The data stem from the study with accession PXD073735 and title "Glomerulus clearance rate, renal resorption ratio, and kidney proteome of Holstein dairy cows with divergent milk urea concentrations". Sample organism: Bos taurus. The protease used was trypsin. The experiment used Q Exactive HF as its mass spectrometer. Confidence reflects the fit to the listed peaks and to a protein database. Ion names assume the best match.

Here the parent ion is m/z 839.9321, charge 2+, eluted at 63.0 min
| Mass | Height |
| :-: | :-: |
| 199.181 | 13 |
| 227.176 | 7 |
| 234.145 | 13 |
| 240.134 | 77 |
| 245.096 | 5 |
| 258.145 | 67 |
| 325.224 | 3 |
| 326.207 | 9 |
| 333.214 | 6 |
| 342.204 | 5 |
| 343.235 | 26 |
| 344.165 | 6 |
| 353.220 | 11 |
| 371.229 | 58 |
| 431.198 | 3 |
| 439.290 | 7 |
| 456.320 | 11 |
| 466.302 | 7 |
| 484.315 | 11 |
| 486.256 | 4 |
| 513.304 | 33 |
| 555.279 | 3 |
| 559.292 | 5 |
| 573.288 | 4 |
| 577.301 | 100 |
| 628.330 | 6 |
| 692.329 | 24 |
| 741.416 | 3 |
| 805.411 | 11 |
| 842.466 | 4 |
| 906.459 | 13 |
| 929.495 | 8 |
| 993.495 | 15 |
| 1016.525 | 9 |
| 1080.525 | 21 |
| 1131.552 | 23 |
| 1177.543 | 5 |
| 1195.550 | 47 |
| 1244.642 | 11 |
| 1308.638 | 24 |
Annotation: 234.145 is y2+ +SK; 333.214 is y3+ +V; 577.301 is y5+ +PM(ox); 692.329 is y6+ +D; 805.411 is y7+ +I; 906.459 is y8+ +T; 993.495 is y9+ +S; 1080.525 is y10+ +S; 1195.550 is y11+ +D; 1308.638 is y12+ +I; 258.145 is b3+ +GSL; 371.229 is b4+ +L; 484.315 is b5+ +I; 513.304 is y5-CH4SO+; 559.292 is y5-H2O+; 628.330 is y6-CH4SO+; 741.416 is y7-CH4SO+; 842.466 is y8-CH4SO+; 929.495 is y9-CH4SO+; 1016.525 is y10-CH4SO+; 1131.552 is y11-CH4SO+; 1177.543 is y11-H2O+; 1244.642 is y12-CH4SO+; 240.134 is b3-H2O+; 353.220 is b4-H2O+; 466.302 is b5-H2O+; 343.235 is a4+; 456.320 is a5+; 199.181 is LL-CO internal; 227.176 is LL internal; 245.096 is PM(ox) internal; 342.204 is LID internal; 344.165 is PM(ox)V internal; 431.198 is PM(ox)VS internal
Potential peptides:
#1 GSLLIDSSTIDPM(ox)VSK - 0.99
Modified residues: oxidation on M13
Formula: C71H123N17O27S
Calculated monoisotopic mass: 1677.8495 Da
Precursor error: +0.1 ppm
Cleavages seen: 11 of 15
From protein: 3-hydroxyisobutyrate dehydrogenase, mitochondrial (HIBADH, Q2HJD7)